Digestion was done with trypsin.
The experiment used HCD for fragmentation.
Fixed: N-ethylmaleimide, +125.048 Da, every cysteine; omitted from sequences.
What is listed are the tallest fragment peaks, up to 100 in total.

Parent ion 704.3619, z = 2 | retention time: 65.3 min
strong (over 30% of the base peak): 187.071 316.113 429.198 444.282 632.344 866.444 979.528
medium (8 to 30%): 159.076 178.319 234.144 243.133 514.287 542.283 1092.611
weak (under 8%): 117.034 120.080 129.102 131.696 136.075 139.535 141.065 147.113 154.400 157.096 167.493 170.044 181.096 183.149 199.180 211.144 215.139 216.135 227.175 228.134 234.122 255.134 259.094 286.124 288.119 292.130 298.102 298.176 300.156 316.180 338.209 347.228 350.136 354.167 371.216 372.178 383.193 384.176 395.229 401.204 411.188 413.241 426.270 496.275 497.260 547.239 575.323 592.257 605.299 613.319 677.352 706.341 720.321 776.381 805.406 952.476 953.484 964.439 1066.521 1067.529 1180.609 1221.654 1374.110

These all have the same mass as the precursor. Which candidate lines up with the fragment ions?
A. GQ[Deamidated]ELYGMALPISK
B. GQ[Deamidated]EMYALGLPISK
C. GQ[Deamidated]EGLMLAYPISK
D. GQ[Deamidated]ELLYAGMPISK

D fits best.

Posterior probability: 0.98
Annotation: 866.444: y(8); 444.282: y(4); 979.528: y(9); 316.113: b(3); 187.071: b(2); 632.344: y(6); 429.198: b(4); 234.144: y(2); 159.076: a(2); 542.283: b(5); 1092.611: y(10); 514.287: a(5); 243.133: int(EL); 575.323: y(5); 401.204: a(4); 129.102: y(1)-H2O; 1221.654: y(11); 298.176: int(PIS); 215.139: int(EL-CO); 183.149: int(PI-CO); 136.075: Y immonium; 411.188: b(4)-H2O; 216.135: y(2)-H2O; 372.178: int(Q[Deamidated]EL); 211.144: int(PI); 259.094: int(Q[Deamidated]E); 776.381: b(7); 147.113: y(1); 354.167: int(Q[Deamidated]EL-H2O); 292.130: int(YAG); 426.270: y(4)-H2O; 288.119: a(3); 227.175: int(LL); 286.124: int(GMP); 347.228: y(3); 199.180: int(LL-CO); 964.439: b(9); 298.102: b(3)-H2O; 170.044: b(2)-NH3